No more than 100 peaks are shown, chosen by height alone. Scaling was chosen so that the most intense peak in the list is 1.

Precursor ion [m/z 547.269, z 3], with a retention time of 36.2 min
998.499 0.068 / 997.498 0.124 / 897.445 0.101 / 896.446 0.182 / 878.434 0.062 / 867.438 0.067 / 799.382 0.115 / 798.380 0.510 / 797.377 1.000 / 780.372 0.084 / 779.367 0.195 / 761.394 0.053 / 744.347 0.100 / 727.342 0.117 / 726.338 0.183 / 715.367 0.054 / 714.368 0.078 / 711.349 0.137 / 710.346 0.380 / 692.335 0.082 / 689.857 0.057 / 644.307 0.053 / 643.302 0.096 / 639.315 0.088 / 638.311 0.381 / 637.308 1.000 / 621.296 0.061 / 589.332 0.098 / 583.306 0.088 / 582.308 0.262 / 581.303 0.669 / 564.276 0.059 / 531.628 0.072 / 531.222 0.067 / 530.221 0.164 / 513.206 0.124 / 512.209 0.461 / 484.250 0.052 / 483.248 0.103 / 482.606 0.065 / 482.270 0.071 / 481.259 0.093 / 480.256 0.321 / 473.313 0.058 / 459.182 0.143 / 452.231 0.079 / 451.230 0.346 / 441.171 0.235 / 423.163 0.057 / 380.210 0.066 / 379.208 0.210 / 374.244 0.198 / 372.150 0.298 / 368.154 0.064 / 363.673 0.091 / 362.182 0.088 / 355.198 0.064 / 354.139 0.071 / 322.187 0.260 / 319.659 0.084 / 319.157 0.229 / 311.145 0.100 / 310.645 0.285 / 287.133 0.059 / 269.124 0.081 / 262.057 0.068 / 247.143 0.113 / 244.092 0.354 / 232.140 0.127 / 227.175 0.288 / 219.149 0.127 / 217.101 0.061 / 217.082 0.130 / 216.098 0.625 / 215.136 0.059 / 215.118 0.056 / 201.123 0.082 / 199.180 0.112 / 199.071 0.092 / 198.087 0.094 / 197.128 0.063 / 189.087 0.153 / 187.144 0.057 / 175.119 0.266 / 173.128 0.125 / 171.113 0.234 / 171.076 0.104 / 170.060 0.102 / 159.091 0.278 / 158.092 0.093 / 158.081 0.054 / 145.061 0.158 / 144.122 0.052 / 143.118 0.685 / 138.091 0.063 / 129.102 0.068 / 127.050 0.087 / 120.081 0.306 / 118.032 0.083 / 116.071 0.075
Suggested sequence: [+57.0215]-DAQSALTVSETTFGR [60%]; alternatively D[+57.0215]AQSALTVSETTFGR [15%]; alternatively something unlisted [25%]
Same sequence; the site is what is uncertain.
Neutral mass: 1638.785 Da
Peak identities (best match):
- Imm-F, 120.081
- a1, 145.061
- y1-17, 158.092
- int TV-28, 173.128
- y1, 175.119
- int SE-28, 189.087
- int SE-18, 199.071
- int TV, 201.123
- a2, 216.098
- int SE, 217.082
- a2 13C, 217.101
- y2, 232.140
- b2, 244.092
- int AQS-18, 269.124
- int AQS, 287.133
- b3-18, 354.139
- y3-17, 362.182
- b3, 372.150
- y3, 379.208
- y3 13C, 380.210
- b4-18, 441.171
- b4, 459.182
- y4, 480.256
- y4 13C, 481.259
- b5-18, 512.209
- b5, 530.221
- b5 13C, 531.222
- y5-17, 564.276
- y5, 581.303
- y5 13C, 582.308
- y5 13C2, 583.306
- b6, 643.302
- b6 13C, 644.307
- y13-18^2, 689.857
- y6-18, 692.335
- y6, 710.346
- y6 13C, 711.349
- b7-18, 726.338
- b7-18 13C, 727.342
- b7, 744.347
- y7-18, 779.367
- y7-18 13C, 780.372
- y7, 797.377
- y7 13C, 798.380
- y7 13C2, 799.382
- y8-18, 878.434
- y8, 896.446
- y8 13C, 897.445
- y9, 997.498
- y9 13C, 998.499

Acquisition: Experimental condition: method: data-dependent acquisition. Proteins were digested with trypsin. Precursor fragmentation: HCD.